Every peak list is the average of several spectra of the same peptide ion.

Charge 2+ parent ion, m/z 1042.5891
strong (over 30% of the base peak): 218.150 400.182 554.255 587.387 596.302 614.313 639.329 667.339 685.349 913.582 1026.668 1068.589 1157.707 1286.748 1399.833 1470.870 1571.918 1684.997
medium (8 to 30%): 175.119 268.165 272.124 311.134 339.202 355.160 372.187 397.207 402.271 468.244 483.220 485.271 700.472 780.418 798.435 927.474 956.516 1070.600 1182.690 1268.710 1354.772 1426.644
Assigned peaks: 1286.748 (y12), 1470.870 (y14), 218.150 (y2), 614.313 (b7), 596.302 (b7-H2O), 798.435 (b9), 780.418 (b9-H2O)
Plausible peptides:
1. TLDAAAALAAAN(deam)KRVSN(deam)ILAK (confidence 45%)
2. TLDAAAAALAAN(deam)KRVSN(deam)ILAK (confidence 10%)
The order of two neighbouring residues is in doubt.

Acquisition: The origin of the sample is Escherichia coli. Fragmentation used: HCD.